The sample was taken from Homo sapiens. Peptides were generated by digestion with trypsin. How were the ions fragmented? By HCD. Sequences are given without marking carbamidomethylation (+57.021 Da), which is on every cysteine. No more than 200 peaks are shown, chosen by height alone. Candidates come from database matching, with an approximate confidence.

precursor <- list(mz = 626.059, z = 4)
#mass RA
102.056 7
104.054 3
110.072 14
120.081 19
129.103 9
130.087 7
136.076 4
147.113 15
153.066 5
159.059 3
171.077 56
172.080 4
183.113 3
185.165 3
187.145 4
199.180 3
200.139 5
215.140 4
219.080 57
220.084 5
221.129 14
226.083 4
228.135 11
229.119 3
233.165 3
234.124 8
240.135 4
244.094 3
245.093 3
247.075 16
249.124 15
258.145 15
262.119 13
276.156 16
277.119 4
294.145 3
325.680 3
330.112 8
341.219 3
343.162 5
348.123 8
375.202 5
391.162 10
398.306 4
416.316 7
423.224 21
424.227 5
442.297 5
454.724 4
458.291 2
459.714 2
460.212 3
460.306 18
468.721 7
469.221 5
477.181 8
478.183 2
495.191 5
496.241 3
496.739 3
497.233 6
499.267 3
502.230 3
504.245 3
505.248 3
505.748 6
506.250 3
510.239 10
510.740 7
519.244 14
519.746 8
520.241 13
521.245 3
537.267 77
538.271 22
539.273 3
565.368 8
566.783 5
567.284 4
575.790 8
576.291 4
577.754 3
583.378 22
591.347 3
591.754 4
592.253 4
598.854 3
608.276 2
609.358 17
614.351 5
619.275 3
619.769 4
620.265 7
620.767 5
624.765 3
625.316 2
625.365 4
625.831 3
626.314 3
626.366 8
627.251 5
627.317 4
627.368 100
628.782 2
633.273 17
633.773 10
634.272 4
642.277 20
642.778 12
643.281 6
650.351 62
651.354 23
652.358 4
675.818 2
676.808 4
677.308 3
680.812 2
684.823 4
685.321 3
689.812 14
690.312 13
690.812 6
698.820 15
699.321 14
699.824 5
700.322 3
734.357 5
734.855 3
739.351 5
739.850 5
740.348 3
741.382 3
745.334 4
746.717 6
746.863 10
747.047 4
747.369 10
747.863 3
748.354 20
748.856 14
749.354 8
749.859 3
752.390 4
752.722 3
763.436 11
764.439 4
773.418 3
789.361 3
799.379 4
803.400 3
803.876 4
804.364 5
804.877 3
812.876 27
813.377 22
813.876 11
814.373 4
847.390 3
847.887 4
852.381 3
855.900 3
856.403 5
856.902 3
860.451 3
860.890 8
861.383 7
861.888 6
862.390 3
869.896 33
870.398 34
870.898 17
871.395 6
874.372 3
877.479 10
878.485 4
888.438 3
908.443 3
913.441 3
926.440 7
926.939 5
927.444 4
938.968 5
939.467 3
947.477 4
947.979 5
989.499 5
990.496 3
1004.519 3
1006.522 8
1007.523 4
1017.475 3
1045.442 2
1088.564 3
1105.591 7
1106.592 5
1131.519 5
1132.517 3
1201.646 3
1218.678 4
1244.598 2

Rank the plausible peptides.
DMTFIHEGNHTLVENLINFEK (0.99)

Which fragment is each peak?
immonium E (102.056), immonium M (104.054), immonium H (110.072), immonium F (120.081), y1-H2O+ (129.103), y1-NH3+ (130.087), y1+ (147.113), internal TL-CO (187.145), internal NL-CO (200.139), internal TL (215.140), a2+ (219.080), a2+ 13C (220.084), internal TF-CO (221.129), internal EN-H2O (226.083), internal NL (228.135), internal VE (229.119), internal NF-CO (234.124), internal EN (244.094), b2+ (247.075), internal TF (249.124), y2-H2O+ (258.145), internal NF (262.119), y2+ (276.156), internal FE (277.119), y5++ (325.680), b3-H2O+ (330.112), internal NLI (341.219), internal VEN (343.162), b3+ (348.123), internal INF (375.202), internal NFE (391.162), y3+ (423.224), y3+ 13C (424.227), b4-H2O+ (477.181), b4-H2O+ 13C (478.183), b4+ (495.191), internal TFIH (499.267), internal INFE (504.245), y4-NH3+ (520.241), y4-NH3+ 13C (521.245), y4+ (537.267), y4+ 13C (538.271), y4+ 13C2 (539.273), b10++ (591.754), b10++ 13C (592.253), b5+ (608.276), b11-H2O++ (633.273), b11-H2O++ 13C (633.773), b11-H2O++ 13C2 (634.272), b11++ (642.277), b11++ 13C (642.778), b11++ 13C2 (643.281), y5+ (650.351), y5+ 13C (651.354), y5+ 13C2 (652.358), b12-H2O++ (689.812), b12-H2O++ 13C (690.312), b12-H2O++ 13C2 (690.812), b12++ (698.820), b12++ 13C (699.321), b12++ 13C2 (699.824), b12++ 13C3 (700.322), b13-H2O++ (739.351), b13-H2O++ 13C (739.850), b13-H2O++ 13C2 (740.348), b6+ (745.334), b13++ (748.354), b13++ 13C (748.856), b13++ 13C2 (749.354), b13++ 13C3 (749.859), y19+++ (752.390), y19+++ 13C (752.722), y6+ (763.436), y6+ 13C (764.439), b14-H2O++ (803.876), b14-NH3++ (804.364), b14++ (812.876), b14++ 13C (813.377), b14++ 13C2 (813.876), b14++ 13C3 (814.373), y7-NH3+ (860.451), b15-H2O++ (860.890), b15++ (869.896), b15++ 13C (870.398), b15++ 13C2 (870.898), b15++ 13C3 (871.395), b7+ (874.372), y7+ (877.479), y7+ 13C (878.485), b16++ (926.440), b16++ 13C (926.939), b16++ 13C2 (927.444), y16-NH3++ (938.968), y16-NH3++ 13C (939.467), y16++ (947.477), y16++ 13C (947.979), y8-NH3+ (989.499), y8-NH3+ 13C (990.496), y8+ (1006.522), y8+ 13C (1007.523), b9+ (1045.442), y9-NH3+ (1088.564), y9+ (1105.591), y9+ 13C (1106.592), y10-NH3+ (1201.646), y10+ (1218.678)

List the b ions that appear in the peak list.
b2, b3, b4, b5, b6, b7, b9, b10, b11, b12, b13, b14, b15 and b16.